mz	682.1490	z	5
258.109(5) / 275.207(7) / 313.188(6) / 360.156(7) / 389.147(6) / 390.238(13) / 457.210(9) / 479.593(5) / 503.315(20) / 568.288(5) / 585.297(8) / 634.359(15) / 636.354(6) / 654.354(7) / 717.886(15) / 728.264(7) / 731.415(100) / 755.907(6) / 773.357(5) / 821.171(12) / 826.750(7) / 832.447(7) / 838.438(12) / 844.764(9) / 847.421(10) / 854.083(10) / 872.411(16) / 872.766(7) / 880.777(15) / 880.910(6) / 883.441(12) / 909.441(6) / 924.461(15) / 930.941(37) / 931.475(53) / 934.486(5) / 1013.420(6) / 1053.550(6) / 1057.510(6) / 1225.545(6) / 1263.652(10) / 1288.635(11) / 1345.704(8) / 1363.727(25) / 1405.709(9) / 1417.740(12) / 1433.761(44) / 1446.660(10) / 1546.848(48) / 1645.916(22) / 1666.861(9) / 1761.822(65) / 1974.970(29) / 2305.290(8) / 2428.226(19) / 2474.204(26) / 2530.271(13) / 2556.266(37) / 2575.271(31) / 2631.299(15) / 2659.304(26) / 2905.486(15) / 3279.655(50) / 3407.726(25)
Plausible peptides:
- GAEMIAHTIKPNVAIVTDVC[Carbamidomethyl]HDTTTPMIDKK (0.99)
Modified residues: carbamidomethylation on C20 | Calculated monoisotopic mass: 3405.7095 Da | Matched intensity: 54% | Bond coverage: 17 of 30 | Species: Flavobacterium johnsoniae
Fragment ions: b3 = 258.109, y2 = 275.207, int MID = 360.156, b4 = 389.147, y3 = 390.238, int PMID = 457.210, y4 = 503.315, y5 = 634.359, b19³⁺ = 654.354, y6 = 731.415, y7 = 832.447, y15-H2O²⁺ = 872.411, b9 = 924.461, y16²⁺ = 930.941, b12 = 1263.652, b13-NH3 = 1345.704, y25²⁺ = 1417.740, b14 = 1433.761, y12 = 1446.660, b15 = 1546.848, b16 = 1645.916, y30-NH3²⁺ = 1666.861, y15 = 1761.822, b23 = 2474.204, b24 = 2575.271, b25-NH3 = 2659.304, y26 = 2905.486

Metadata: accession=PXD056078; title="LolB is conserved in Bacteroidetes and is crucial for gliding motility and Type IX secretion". The biological source of the sample is Flavobacterium johnsoniae. Cleavage enzyme: trypsin. Mass spectrometer used: timsTOF Pro.